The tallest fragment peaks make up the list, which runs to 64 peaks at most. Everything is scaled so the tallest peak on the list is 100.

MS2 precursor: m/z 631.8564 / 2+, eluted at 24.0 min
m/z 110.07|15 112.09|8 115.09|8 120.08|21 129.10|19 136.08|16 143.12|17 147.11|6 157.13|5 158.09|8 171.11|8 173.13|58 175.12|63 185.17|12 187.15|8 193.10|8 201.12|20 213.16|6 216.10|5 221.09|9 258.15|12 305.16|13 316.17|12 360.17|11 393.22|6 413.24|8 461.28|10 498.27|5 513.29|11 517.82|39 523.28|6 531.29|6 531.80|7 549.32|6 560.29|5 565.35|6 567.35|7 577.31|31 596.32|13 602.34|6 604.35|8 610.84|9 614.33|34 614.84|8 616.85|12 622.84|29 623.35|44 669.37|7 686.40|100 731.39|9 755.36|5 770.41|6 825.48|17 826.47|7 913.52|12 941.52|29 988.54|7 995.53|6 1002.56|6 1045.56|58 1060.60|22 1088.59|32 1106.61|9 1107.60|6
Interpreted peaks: y(1)+ at 175.12, y(6)+ at 686.40, y(9)++ at 531.80, b(2)+ at 201.12, b(3)+ at 258.15, b(5)+ at 577.31, b(7)+ at 731.39, b(9)+ at 941.52, b(10)+ at 1088.59, y(1)-NH3+ at 158.09, y(2)-NH3+ at 305.16, y(6)-NH3+ at 669.37, y(7)-NH3+ at 825.48, y(7)-NH3++ at 413.24, y(8)-NH3+ at 988.54, y(9)-NH3+ at 1045.56, y(9)-NH3++ at 523.28, b(5)-NH3+ at 560.29, a(2)+ at 173.13, a(5)+ at 549.32, a(9)+ at 913.52, a(10)+ at 1060.60, prec-NH3++ at 623.35, int. LG-CO at 143.12, int. LG at 171.11, int. GY-CO at 193.10, int. GY at 221.09, R-NH3 immonium at 112.09, F immonium at 120.08, Y immonium at 136.08
Peptide call: SLGYRPGPIFR
Estimated confidence: almost certain
Mass error: +4.0 ppm; Explained intensity: 65%; Source protein: tRNA nucleotidyltransferase (CCA-adding enzyme) (SAMN02745219_01993, A0A1M6HEQ0)

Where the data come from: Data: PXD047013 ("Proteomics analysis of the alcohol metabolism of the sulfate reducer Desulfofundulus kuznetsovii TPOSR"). Sample: Desulfofundulus sp. TPOSR. Proteins were digested with trypsin. Precursors were fragmented using HCD; instrument: Orbitrap Exploris 480.